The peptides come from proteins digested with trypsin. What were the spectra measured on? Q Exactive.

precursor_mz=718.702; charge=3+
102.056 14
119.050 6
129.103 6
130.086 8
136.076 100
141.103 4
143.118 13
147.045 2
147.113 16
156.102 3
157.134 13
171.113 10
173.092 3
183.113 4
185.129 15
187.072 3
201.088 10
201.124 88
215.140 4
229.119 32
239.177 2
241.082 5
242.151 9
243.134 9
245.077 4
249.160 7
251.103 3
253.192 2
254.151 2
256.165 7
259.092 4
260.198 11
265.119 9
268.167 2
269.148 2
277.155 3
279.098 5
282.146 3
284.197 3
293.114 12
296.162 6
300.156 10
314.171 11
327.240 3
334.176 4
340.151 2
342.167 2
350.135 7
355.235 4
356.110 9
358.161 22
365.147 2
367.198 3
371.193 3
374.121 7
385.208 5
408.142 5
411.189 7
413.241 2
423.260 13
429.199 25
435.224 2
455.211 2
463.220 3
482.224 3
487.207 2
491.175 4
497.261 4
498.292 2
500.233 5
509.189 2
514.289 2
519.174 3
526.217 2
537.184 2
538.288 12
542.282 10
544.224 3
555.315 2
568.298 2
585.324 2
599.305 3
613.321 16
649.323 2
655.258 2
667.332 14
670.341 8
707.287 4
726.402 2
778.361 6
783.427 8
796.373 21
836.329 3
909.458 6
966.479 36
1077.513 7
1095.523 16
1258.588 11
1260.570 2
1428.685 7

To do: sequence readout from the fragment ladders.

The precursor sits at m/z 718.702 with charge 3+, so the neutral mass is 2153.084 Da.

y series, read from the C-terminus, beginning at water plus a proton (19.018):
y1 147.113: +128.095 = K
y2 260.198: +113.085 = L/I
y3 423.260: +163.062 = Y
y4 538.288: +115.028 = D
y5 667.332: +129.044 = E
y6 796.373: +129.041 = E
y7 909.458: +113.085 = L/I
y8 966.479: +57.021 = G
y9 1095.523: +129.044 = E
y10 1258.588: +163.065 = Y
y12 1428.685: +170.097 = a gap that could be A + V, or G + L/I
Beyond the last y ion, up to the whole peptide (MH+): 725.41 = an open gap

b fragments, read from the N-terminus, starting with one proton (1.007):
b2 229.119: +228.112 = a gap that could be D + L/I, or E + V, or M + P
b3 358.161: +129.042 = E
b4 429.199: +71.038 = A
b5 542.282: +113.083 = L/I
b6 613.321: +71.039 = A
b7 726.402: +113.081 = L/I
b8 783.427: +57.025 = G

Across the two ladders, b 783.427 to the complement of y 1258.588: 113.08 = L/I

Reading, N- to C-terminus: [228.112]EALALGLYEGLEEDYLK (unresolved stretches are given as masses). L = Leu or Ile.

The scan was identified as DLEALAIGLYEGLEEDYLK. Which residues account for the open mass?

228.112 = DL (calculated 228.111)
Calculated mass 2153.078 Da; observed 2153.084 Da.

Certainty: 0.99
Peaks accounted for:
102.056	Imm-E
129.103	y1-H2O+
130.086	y1-NH3+
136.076	Imm-Y
143.118	internal IG-CO
147.113	y1+
157.134	internal AL-CO
171.113	internal IG
173.092	internal EA-CO
185.129	internal AL
187.072	internal EG
201.088	internal EA
201.124	a2+
215.140	internal LE-CO
229.119	b2+
241.082	internal EE-H2O
242.151	internal AIG
243.134	internal LE
245.077	internal ED
249.160	internal LY-CO
251.103	internal DY-CO
256.165	internal ALA
259.092	internal EE
260.198	y2+
265.119	internal YE-CO
277.155	internal LY
279.098	internal DY
282.146	internal EGL-H2O
284.197	internal IGL
293.114	internal YE
296.162	internal LEA-H2O
300.156	internal EGL
314.171	internal LEA
334.176	internal GLY
340.151	b3-H2O+
350.135	internal YEG
355.235	internal LAIG
356.110	internal EED-H2O
358.161	b3+
374.121	internal EED
385.208	internal EALA
408.142	internal EDY
411.189	b4-H2O+
423.260	y3+
429.199	b4+
463.220	internal GLYE
487.207	internal LEED
514.289	a5+
537.184	internal EEDY
538.288	y4+
542.282	b5+
585.324	a6+
613.321	b6+
649.323	y5-H2O+
667.332	y5+
726.402	b7+
778.361	y6-H2O+
783.427	b8+
796.373	y6+
909.458	y7+
966.479	y8+
1077.513	y9-H2O+
1095.523	y9+
1258.588	y10+
1428.685	y12+